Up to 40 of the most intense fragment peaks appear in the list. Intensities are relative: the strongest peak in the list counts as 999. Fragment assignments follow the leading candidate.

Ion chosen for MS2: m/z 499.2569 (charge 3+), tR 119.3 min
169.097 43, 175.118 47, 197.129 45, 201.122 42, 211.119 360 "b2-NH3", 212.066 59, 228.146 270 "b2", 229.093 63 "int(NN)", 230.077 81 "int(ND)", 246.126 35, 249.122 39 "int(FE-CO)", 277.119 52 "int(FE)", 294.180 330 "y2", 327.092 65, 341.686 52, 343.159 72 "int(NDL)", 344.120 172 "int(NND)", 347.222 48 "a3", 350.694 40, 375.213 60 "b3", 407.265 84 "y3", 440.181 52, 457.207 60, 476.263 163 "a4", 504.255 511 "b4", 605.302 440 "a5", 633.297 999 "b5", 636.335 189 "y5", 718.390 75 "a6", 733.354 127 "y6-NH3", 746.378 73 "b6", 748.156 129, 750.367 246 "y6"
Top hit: ARFEELNNDLFK, 0.99
Formula: C67H102N18O21
Share of listed intensity explained: 87%
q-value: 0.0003
Measured neutral mass: 1494.749 Da
Order not fixed by the main ion series: A1-R2, N8-D9, F11-K12

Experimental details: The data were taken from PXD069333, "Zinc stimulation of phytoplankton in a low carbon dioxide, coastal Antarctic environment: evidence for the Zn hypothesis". Experimental condition: organism: marine phytoplankton community (marine metagenome); material: seawater particulate biomass on GFF filter; setting: coastal Antarctic surface ocean, shipboard incubation; treatment: unamended control. The digesting enzyme was trypsin. Instrument used: Orbitrap Fusion.